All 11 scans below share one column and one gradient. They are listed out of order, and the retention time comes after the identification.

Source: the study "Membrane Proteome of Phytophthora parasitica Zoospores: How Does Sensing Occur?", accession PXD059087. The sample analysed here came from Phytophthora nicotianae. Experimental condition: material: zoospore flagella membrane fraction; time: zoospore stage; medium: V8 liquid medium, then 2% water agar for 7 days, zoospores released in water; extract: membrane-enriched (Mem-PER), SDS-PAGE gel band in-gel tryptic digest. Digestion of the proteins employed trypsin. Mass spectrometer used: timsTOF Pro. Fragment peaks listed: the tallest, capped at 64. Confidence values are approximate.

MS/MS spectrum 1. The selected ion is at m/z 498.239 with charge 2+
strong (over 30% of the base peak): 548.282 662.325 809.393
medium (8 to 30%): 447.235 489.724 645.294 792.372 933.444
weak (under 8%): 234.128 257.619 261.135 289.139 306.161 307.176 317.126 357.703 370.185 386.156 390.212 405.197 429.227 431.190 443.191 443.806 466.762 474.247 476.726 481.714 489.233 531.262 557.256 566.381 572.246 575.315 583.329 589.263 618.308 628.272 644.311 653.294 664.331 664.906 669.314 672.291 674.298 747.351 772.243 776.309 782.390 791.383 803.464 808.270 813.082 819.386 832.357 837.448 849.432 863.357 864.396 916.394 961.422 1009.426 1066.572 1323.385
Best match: WFNTGGASR
Match confidence: firm
Peak identities:
390.212 → y4
447.235 → y5
548.282 → y6
662.325 → y7
809.393 → y8
405.197 → y8++
429.227 → y5-H2O
644.311 → y7-H2O
645.294 → y7-NH3
791.383 → y8-H2O
792.372 → y8-NH3
306.161 → a2
489.233 → prec-H2O++
489.724 → prec-NH3++
Eluted at 13.9 min

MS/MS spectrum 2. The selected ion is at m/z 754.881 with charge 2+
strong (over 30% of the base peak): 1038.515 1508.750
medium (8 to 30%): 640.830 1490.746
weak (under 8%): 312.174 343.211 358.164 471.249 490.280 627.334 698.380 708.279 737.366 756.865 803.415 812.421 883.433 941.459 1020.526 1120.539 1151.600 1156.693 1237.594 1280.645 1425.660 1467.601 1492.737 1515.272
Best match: EVELPENAHFAPR
Match confidence: firm
Peak identities:
343.211 → y3
490.280 → y4
627.334 → y5
698.380 → y6
812.421 → y7
941.459 → y8
1038.515 → y9
1151.600 → y10
1280.645 → y11
640.830 → y11++
358.164 → b3
471.249 → b4
1237.594 → b11
1508.750 → prec
Eluted at 20.9 min

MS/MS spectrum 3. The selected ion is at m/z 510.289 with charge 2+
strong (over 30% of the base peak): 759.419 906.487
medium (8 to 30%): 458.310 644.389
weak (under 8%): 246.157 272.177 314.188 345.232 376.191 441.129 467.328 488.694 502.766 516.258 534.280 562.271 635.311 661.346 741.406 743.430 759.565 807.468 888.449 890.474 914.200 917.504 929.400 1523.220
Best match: IFDWIVAR
Match confidence: firm
Peak identities:
246.157 → y2
458.310 → y4
644.389 → y5
759.419 → y6
906.487 → y7
376.191 → b3
562.271 → b4
314.188 → y5-NH3++
741.406 → y6-H2O
Eluted at 34.4 min

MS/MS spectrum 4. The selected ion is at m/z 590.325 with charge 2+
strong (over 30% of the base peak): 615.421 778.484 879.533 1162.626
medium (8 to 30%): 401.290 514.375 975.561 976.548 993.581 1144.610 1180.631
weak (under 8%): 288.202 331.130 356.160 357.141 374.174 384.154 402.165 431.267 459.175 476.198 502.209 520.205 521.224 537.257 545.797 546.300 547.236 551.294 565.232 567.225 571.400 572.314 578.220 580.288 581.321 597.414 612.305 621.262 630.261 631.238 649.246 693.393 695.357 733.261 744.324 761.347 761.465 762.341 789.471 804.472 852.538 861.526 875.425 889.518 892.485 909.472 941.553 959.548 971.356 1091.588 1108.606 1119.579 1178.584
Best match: ADNTYTLILR
Match confidence: firm
Peak identities:
288.202 → y2
401.290 → y3
514.375 → y4
615.421 → y5
778.484 → y6
879.533 → y7
993.581 → y8
1108.606 → y9
402.165 → b4
565.232 → b5
597.414 → y5-H2O
761.465 → y6-NH3
861.526 → y7-H2O
431.267 → y7-H2O++
975.561 → y8-H2O
976.548 → y8-NH3
1091.588 → y9-NH3
545.797 → y9-H2O++
546.300 → y9-NH3++
384.154 → b4-H2O
649.246 → b6-NH3
761.347 → b7-H2O
762.341 → b7-NH3
875.425 → b8-NH3
581.321 → prec-H2O++
Eluted at 28.5 min

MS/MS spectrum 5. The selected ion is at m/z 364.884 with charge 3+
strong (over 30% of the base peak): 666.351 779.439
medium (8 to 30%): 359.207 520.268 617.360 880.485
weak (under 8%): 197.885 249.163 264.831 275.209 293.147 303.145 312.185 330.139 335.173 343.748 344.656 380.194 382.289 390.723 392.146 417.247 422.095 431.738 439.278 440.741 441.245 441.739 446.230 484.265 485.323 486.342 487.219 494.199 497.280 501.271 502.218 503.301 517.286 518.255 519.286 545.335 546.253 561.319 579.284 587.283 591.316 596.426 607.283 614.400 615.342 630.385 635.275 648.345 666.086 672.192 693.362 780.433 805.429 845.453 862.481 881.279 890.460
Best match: VITLFDEKK
Match confidence: firm
Peak identities:
275.209 → y2
519.286 → y4
666.351 → y5
779.439 → y6
880.485 → y7
440.741 → y7++
497.280 → y8++
501.271 → y4-H2O
648.345 → y5-H2O
862.481 → y7-H2O
431.738 → y7-H2O++
359.207 → prec-NH3+++
392.146 → FDE internal
Eluted at 18.9 min

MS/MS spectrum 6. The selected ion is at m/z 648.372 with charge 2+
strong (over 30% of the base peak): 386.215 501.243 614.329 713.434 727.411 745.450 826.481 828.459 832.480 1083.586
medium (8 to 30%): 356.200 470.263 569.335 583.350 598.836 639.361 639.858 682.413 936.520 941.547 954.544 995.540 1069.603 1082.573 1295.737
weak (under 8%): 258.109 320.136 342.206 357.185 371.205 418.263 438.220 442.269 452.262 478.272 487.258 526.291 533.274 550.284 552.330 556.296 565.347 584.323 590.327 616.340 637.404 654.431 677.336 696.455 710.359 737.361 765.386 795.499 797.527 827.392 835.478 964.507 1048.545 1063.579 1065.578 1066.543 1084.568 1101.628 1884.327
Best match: VIEQVLLDPNR
Match confidence: firm
Peak identities:
386.215 → y3
501.243 → y4
614.329 → y5
727.411 → y6
826.481 → y7
954.544 → y8
1083.586 → y9
598.836 → y10++
342.206 → b3
470.263 → b4
569.335 → b5
682.413 → b6
795.499 → b7
936.520 → y8-H2O
1065.578 → y9-H2O
1066.543 → y9-NH3
590.327 → y10-NH3++
442.269 → a4
639.361 → prec-H2O++
639.858 → prec-NH3++
1295.737 → prec
258.109 → EQ internal
Probable co-eluting peptide: VLSYSPSTLSLK, charge 2, m/z 647.87; its peaks: y7 745.450, y8 832.480, y9 995.540, y10 1082.573
Eluted at 27.6 min

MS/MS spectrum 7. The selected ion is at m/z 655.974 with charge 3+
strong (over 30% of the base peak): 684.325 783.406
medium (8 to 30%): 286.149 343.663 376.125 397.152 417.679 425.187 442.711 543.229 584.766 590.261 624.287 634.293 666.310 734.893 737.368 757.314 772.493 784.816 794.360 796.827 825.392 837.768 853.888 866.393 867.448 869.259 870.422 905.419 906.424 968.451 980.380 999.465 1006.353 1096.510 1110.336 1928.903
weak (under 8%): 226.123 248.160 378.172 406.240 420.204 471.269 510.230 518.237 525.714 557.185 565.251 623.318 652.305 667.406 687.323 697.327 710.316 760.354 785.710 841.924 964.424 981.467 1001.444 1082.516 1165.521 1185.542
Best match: GVSEHLNETESVYDSATK
Match confidence: firm
Peak identities:
248.160 → y2
684.325 → y6
870.422 → y8
999.465 → y9
905.419 → y16++
510.230 → b5
623.318 → b6
737.368 → b7
866.393 → b8
1096.510 → b10
666.310 → y6-H2O
981.467 → y9-H2O
1082.516 → y10-H2O
226.123 → b3-H2O
425.187 → b8-NH3++
1165.521 → b11-H2O
Eluted at 17.3 min

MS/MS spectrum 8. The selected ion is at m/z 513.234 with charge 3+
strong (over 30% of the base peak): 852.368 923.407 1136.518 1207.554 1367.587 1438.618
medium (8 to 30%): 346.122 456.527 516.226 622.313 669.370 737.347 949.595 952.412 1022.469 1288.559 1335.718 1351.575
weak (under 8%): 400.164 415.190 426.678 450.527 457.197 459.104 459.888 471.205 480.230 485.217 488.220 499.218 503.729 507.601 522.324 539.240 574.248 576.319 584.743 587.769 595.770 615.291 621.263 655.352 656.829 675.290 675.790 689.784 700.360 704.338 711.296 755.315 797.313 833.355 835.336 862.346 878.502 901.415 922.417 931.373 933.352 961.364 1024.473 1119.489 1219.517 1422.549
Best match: VAC[+57.0215]ANVADDFYHR
Match confidence: firm
Peak identities:
622.313 → y4
737.347 → y5
852.368 → y6
923.407 → y7
1022.469 → y8
1136.518 → y9
1207.554 → y10
1367.587 → y11
1438.618 → y12
516.226 → b5
615.291 → b6
835.336 → y6-NH3
1119.489 → y9-NH3
595.770 → y10-NH3++
675.290 → y11-H2O++
675.790 → y11-NH3++
711.296 → y12-NH3++
346.122 → C[+57.0215]AN internal
Eluted at 18.1 min

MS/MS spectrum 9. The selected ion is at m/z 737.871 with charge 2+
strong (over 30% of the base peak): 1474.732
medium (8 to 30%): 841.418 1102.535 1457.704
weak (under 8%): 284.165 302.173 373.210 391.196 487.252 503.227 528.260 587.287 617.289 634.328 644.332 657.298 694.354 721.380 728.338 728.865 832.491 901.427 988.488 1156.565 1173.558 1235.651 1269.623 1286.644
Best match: STIANFLAEHTDR
Match confidence: firm
Peak identities:
391.196 → y3
528.260 → y4
657.298 → y5
728.338 → y6
841.418 → y7
988.488 → y8
1102.535 → y9
1173.558 → y10
587.287 → y10++
1286.644 → y11
694.354 → y12++
302.173 → b3
373.210 → b4
487.252 → b5
634.328 → b6
1269.623 → y11-NH3
284.165 → b3-H2O
617.289 → b6-NH3
728.865 → prec-H2O++
1474.732 → prec
Eluted at 25.4 min

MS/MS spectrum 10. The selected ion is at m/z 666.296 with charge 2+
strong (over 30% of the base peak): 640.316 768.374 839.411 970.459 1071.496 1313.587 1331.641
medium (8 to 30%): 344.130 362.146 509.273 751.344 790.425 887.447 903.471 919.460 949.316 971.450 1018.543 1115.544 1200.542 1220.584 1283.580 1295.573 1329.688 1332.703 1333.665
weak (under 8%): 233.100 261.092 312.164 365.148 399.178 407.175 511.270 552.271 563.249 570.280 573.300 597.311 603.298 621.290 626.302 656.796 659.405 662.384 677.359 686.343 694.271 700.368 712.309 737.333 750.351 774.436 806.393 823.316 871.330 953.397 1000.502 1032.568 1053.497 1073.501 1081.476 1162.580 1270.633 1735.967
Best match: METMAQMFQSK
Match confidence: firm
Peak identities:
509.273 → y4
640.316 → y5
768.374 → y6
839.411 → y7
970.459 → y8
1071.496 → y9
1200.542 → y10
261.092 → b2
823.316 → b7
751.344 → y6-NH3
1053.497 → y9-H2O
344.130 → b3-H2O
233.100 → a2
407.175 → QMF internal
Eluted at 27.7 min

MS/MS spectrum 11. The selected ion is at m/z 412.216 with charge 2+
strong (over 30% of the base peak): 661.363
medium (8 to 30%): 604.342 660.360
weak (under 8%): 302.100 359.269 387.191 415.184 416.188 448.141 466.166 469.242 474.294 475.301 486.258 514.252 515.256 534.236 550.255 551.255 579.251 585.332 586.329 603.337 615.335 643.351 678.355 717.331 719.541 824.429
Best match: YGEDLVK
Match confidence: firm
Peak identities:
359.269 → y3
474.294 → y4
603.337 → y5
660.360 → y6
585.332 → y5-H2O
Eluted at 13.2 min